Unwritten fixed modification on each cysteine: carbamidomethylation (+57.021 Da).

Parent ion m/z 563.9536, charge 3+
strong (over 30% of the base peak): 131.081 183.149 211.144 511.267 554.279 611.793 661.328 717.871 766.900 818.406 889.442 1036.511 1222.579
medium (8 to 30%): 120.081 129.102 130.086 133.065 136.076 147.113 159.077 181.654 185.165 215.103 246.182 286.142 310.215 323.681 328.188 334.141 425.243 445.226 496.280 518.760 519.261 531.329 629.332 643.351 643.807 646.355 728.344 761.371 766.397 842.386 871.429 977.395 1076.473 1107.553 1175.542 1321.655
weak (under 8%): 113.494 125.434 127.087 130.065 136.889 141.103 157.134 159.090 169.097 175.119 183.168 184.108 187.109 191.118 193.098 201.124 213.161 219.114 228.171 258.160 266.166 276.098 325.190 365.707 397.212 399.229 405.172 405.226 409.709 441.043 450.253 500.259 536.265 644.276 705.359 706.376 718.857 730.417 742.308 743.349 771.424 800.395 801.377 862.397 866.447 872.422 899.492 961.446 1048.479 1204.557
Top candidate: SAPLVDAFAGDDREVK
Posterior probability: 99%
Mods: none
Chemical formula: C73H116N20O26
Monoisotopic mass: 1688.8370 Da
Mass error: +1.2 ppm
Share of listed intensity explained: 80%
Bonds covered: 12 of 15
Protein match: Conserved protein (Rv2161c, O06216)
Residues: 270-285
Organism: Mycobacterium tuberculosis
Measured neutral mass: 1688.839 Da
Order not shown by the fragments: S1-A2, G10-D11, R13-E14
Explained peaks: 183.149 = internal-PL-CO, 661.328 = y12²⁺, 889.442 = y8, 211.144 = internal-PL, 818.406 = y7, 131.081 = a2, 511.267 = y14³⁺, 717.871 = y13²⁺, 1036.511 = y9, 611.793 = y11²⁺, 554.279 = y10²⁺, 766.900 = y14²⁺+i, 1222.579 = y11, 120.081 = Imm-F, 766.397 = y14²⁺, 646.355 = y5, 1107.553 = y10, 246.182 = y2, 147.113 = y1, 425.243 = internal-PLVD, 323.681 = y5²⁺, 185.165 = internal-LV-CO, 129.102 = y1-H2O, 159.077 = b2, 519.261 = y9²⁺+i, 286.142 = internal-VDA, 518.760 = y9²⁺, 334.141 = internal-DAF, 130.086 = y1-NH3, 1321.655 = y12, 215.103 = internal-VD, 496.280 = internal-PLVDA, 310.215 = internal-PLV, 531.329 = y4, 328.188 = internal-LVD, 643.351 = internal-PLVDAF, 445.226 = y8²⁺, 871.429 = y8-H2O, 629.332 = y5-NH3, 191.118 = internal-AF-CO, 801.377 = y7-NH3, 800.395 = y7-H2O, 219.114 = internal-AF, 399.229 = internal-LVDA, 213.161 = internal-LV, 1204.557 = y11-H2O, 409.709 = y7²⁺, 266.166 = y4²⁺, 872.422 = y8-NH3, 169.097 = internal-AP, 228.171 = y2-H2O, 141.103 = internal-AP-CO, 187.109 = internal-VD-CO

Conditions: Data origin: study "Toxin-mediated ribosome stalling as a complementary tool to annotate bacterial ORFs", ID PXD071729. The sample was obtained from Mycobacterium tuberculosis H37Rv. Digested with trypsin. Source instrument: Orbitrap Eclipse.